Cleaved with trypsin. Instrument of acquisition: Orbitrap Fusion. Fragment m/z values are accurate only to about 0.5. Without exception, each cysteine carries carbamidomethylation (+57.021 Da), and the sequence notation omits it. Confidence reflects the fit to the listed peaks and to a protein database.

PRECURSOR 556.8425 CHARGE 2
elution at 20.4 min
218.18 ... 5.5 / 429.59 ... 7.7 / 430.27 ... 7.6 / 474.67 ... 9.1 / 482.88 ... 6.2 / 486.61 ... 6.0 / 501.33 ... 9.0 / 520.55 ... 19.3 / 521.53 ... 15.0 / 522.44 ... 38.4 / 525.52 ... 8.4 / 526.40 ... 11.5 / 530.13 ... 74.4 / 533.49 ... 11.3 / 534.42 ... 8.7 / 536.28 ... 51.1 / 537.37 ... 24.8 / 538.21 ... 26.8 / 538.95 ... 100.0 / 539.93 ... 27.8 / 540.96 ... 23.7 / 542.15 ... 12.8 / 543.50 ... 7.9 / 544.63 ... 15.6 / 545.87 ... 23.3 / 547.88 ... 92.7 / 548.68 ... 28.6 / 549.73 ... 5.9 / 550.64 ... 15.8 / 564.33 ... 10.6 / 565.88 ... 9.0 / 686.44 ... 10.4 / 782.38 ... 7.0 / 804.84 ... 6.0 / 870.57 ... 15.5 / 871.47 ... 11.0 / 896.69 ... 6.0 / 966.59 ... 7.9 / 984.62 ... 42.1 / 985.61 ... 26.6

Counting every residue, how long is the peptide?
Length: 11 residues.

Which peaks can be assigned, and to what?
* 218.18 = y2
* 430.27 = y4
* 501.33 = y5
* 547.88 = p-H2O++
* 686.44 = y7
* 782.38 = b8
* 870.57 = y9
* 871.47 = y9 M+1
* 966.59 = b10
* 984.62 = y10
* 985.61 = y10 M+1

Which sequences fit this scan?
KNALNAAVLAK (high, 99%)

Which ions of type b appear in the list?
b8 and b10.

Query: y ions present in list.
y2, y4, y5, y7, y9 and y10.

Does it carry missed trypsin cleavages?
1 (after K1).

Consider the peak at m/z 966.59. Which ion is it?
m/z 966.59 is identified as b10, representing the first 10 residues (KNALNAAVLA), charge 1+.